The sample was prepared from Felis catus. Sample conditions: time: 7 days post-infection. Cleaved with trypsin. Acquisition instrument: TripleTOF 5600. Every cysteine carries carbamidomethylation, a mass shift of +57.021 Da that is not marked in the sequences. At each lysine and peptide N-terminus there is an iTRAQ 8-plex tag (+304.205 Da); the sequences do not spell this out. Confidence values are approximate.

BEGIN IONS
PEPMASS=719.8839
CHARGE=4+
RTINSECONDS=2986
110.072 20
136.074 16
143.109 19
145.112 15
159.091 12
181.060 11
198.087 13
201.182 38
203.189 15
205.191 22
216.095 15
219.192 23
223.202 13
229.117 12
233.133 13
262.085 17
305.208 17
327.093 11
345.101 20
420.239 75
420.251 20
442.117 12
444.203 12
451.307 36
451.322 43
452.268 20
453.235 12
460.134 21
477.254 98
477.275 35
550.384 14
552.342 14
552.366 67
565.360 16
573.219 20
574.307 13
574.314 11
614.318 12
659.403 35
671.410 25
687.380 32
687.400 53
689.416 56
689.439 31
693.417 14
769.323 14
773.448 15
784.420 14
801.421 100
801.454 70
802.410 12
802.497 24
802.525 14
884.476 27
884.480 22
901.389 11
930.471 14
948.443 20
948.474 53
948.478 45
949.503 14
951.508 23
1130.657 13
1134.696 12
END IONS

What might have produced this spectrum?
DGPLNM(+15.99)ILDDGGDLTNLIHTK [near certain, 99%]

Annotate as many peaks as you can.
477.254 -> b2+ | 420.239 -> b1+ | 801.454 -> b5+ | 552.366 -> y2+ | 689.416 -> y3+ | 687.400 -> b4+ | 948.478 -> b6+ | 451.322 -> y1+ | 659.403 -> a4+ | 884.476 -> b6-CH4SO+ | 671.410 -> y3-H2O+ | 802.497 -> y4+ | 345.101 -> internal DDGG | 110.072 -> immonium H | 773.448 -> a5+ | 930.471 -> b6-H2O+ | 784.420 -> b5-NH3+ | 574.314 -> b3+

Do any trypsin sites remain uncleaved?
Zero.

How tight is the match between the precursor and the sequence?
Calculated m/z: 719.8875; error: -5.1 ppm.